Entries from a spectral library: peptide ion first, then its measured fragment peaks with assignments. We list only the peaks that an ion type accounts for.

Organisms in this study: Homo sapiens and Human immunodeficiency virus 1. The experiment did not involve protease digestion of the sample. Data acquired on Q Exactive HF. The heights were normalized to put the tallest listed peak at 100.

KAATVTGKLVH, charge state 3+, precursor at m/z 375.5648
mz 84.081 intens 100.0 <Imm-K-NH3>
mz 86.097 intens 32.9 <Imm-L/I>
mz 110.071 intens 31.9 <Imm-H>
mz 156.077 intens 44.3 <y1>
mz 183.113 intens 4.3 <b2-NH3>
mz 226.119 intens 4.8 <internal AAT-H2O>
mz 244.129 intens 5.7 <internal AAT>
mz 254.150 intens 3.9 <b3-NH3>
mz 354.214 intens 4.7 <b4-H2O>
mz 355.197 intens 4.5 <b4-NH3>
mz 368.229 intens 8.4 <y3>
mz 372.224 intens 4.4 <b4>
mz 398.277 intens 4.3 <internal GKLV>
mz 453.281 intens 2.7 <b5-H2O>
mz 454.268 intens 2.8 <b5-NH3>
mz 471.293 intens 6.3 <b5>
mz 553.346 intens 14.0 <y5>
mz 654.393 intens 32.5 <y6>
mz 753.460 intens 8.3 <y7>
mz 854.510 intens 6.7 <y8>
mz 925.547 intens 7.1 <y9>
mz 996.583 intens 10.1 <y10>
Probability: 99%

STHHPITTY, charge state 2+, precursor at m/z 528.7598
mz 74.059 intens 29.5 <Imm-T>
mz 86.096 intens 9.6 <Imm-L/I>
mz 110.071 intens 27.5 <Imm-H>
mz 136.075 intens 54.3 <Imm-Y>
mz 161.092 intens 6.7 <a2>
mz 182.081 intens 93.5 <y1>
mz 189.087 intens 9.7 <b2>
mz 265.118 intens 12.2 <y2-H2O>
mz 283.128 intens 73.5 <y2>
mz 308.135 intens 6.6 <b3-H2O>
mz 326.145 intens 23.1 <b3>
mz 348.202 intens 7.4 <internal HPI>
mz 384.176 intens 8.3 <y3>
mz 435.209 intens 33.3 <a4>
mz 463.204 intens 74.2 <b4>
mz 594.312 intens 8.5 <y5>
mz 645.345 intens 100.0 <a6>
mz 673.340 intens 61.3 <b6>
mz 746.393 intens 11.4 <a7>
mz 756.377 intens 88.6 <b7-H2O>
mz 774.387 intens 37.1 <b7>
mz 857.425 intens 54.5 <b8-H2O>
mz 875.434 intens 30.6 <b8>
mz 1056.515 intens 17.0 <precursor>
Probability: 99%